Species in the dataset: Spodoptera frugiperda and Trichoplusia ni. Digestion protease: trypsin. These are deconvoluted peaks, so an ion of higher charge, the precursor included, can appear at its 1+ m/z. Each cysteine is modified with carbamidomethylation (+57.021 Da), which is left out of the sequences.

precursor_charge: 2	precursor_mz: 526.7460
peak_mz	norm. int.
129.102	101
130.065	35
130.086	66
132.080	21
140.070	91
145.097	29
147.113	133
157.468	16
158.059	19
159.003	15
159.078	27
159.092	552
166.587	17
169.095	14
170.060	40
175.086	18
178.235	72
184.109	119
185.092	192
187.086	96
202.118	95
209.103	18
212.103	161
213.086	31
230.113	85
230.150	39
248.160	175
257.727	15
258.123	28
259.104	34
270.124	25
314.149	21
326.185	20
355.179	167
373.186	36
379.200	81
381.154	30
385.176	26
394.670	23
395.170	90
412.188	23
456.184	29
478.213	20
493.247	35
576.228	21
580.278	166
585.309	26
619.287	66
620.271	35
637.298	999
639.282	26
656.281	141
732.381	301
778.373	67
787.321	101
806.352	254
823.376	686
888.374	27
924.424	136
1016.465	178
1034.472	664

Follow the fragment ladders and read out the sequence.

For the precursor at m/z 526.7460 in charge state 2+, the neutral mass is 1051.477 Da.

In the y series, reading runs from the C-terminus and begins at water plus a proton (19.018):
y1 147.113: +128.095 = K
y2 248.160: +101.047 = T
y3 379.200: +131.040 = M
y4 493.247: +114.047 = N
y5 580.278: +87.031 = S
y6 637.298: +57.020 = G
y7 823.376: +186.078 = W
y8 924.424: +101.048 = T
The whole peptide (MH+) lies 128.06 above the last y ion, matching Q

Spectrum assigned to QTWGSNMTK (calc. 1051.476 Da).

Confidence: almost certain, 99%
Ions assigned:
129.10,y1-H2O
130.09,y1-NH3
147.11,y1
159.09,immonium W
202.12,a2
212.10,b2-H2O
213.09,b2-NH3
230.11,b2
230.15,y2-H2O
248.16,y2
259.10,int. GSN
379.20,y3
412.19,y7^2+
456.18,b4-NH3
493.25,y4
580.28,y5
619.29,y6-H2O
620.27,y6-NH3
637.30,y6
656.28,b6-H2O
787.32,b7-H2O
806.35,y7-NH3
823.38,y7
888.37,b8-H2O
924.42,y8